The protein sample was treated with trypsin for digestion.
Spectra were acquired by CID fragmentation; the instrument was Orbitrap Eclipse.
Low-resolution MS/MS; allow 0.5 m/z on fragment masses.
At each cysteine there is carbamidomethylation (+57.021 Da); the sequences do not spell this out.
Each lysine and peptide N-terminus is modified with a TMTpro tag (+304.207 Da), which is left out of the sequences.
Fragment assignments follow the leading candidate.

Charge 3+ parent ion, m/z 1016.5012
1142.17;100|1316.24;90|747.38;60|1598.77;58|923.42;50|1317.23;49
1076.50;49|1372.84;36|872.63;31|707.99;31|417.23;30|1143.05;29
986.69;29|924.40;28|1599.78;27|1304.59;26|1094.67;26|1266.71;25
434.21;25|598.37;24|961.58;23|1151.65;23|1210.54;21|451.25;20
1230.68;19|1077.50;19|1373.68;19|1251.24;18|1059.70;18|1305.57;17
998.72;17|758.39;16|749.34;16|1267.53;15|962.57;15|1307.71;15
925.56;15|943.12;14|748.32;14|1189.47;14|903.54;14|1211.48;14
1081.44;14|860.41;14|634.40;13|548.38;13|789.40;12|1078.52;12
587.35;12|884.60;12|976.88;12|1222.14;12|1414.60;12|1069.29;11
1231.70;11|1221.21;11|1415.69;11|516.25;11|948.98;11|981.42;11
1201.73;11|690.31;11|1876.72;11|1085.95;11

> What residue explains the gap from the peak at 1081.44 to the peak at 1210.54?
Difference 129.10, in line with glutamate (E) (residue mass 129.04).

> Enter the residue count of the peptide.
25 residues in total.

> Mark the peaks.
y3: 417.23
y4: 516.25
y5: 587.35
b10²⁺: 634.40
b11²⁺: 707.99
y6: 747.38
y6 13C: 748.32
b12-H2O²⁺: 749.34
y7: 860.41
b14²⁺: 872.63
b6: 923.42
b6 13C: 924.40
y8: 961.58
y8 13C: 962.57
b16²⁺: 986.69
y9: 1076.50
y9 13C: 1077.50
b8: 1081.44
b18²⁺: 1094.67
b19-H2O²⁺: 1142.17
y10: 1189.47
b9: 1210.54
b9 13C: 1211.48
b20-H2O²⁺: 1222.14
b21²⁺: 1266.71
y11: 1304.59
y11 13C: 1305.57
b22²⁺: 1316.24
b23²⁺: 1372.84
b11: 1414.60
b11 13C: 1415.69

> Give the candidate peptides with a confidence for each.
STMDAISAEGFTDIDIDTLCAVLER [very high]

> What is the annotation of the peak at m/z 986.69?
The ion observed at m/z 986.69 is b16²⁺. It represents the first 16 residues (STMDAISAEGFTDIDI), charge 2+.

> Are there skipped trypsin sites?
No, none.

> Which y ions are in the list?
y3, y4, y5, y6, y7, y8, y9, y10 and y11.

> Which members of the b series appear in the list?
b6, b8, b9, b10, b11, b14, b16, b18, b21, b22 and b23.